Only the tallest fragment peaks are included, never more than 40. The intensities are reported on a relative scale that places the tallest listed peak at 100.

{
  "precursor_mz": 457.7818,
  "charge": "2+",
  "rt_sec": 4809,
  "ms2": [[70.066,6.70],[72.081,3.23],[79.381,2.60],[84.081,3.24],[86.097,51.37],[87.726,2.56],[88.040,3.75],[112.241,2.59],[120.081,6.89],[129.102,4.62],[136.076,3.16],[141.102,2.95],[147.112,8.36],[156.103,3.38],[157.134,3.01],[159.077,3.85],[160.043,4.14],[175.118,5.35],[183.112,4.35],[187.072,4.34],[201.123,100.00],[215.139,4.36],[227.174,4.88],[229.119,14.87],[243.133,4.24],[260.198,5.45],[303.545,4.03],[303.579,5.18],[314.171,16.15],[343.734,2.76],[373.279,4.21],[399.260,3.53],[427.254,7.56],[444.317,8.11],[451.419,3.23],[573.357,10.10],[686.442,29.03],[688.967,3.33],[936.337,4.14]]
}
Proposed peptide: DIIEALLK
Estimated confidence: 0.99
Also possible: none found
Modifications: none
Calculated mass: 913.5484 Da
Precursor mass error: +0.7 ppm
Share of listed intensity explained: 77%
Bond coverage: 6 of 7
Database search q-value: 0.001
Neutral mass: 913.549 Da
Residues the ladder does not order: D1-I2
Peak labels: imm(K-NH3) (84.081), imm(L/I) (86.097), a1 (88.040), y1-H2O (129.102), y1 (147.112), a2 (201.123), int IE-CO (215.139), int II (227.174), b2 (229.119), int IE (243.133), y2 (260.198), int IEA (314.171), y3 (373.279), int IIEA (427.254), y4 (444.317), y5 (573.357), y6 (686.442)

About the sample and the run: The sample was sourced from Bos taurus. Sample conditions: strain: German Holstein; material: kidney cortex and medulla; medium: total mixed ration, 15% crude protein. Digestion: trypsin. MS instrument: Q Exactive HF.